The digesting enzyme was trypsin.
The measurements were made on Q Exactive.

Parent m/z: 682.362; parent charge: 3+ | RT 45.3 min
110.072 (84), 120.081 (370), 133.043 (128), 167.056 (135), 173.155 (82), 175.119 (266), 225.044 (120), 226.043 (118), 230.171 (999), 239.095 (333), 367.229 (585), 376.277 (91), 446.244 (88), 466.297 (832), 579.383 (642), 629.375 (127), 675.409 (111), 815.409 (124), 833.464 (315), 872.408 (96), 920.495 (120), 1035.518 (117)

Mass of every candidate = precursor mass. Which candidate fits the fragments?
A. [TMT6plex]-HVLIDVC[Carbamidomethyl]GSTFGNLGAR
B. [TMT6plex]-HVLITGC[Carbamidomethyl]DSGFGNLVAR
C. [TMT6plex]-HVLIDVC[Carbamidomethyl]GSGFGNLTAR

Candidate B, [TMT6plex]-HVLITGC[Carbamidomethyl]DSGFGNLVAR. Matched b and y fragment ions: 5 for A, 8 for B and 4 for C.

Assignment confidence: 0.99
Ions assigned: y1 175.119; y6 629.375; y8 833.464; y9 920.495; y10 1035.518; b1 367.229; b2 466.297; b3 579.383; H immonium 110.072; F immonium 120.081; C(cam) immonium 133.043; tag ion 230.171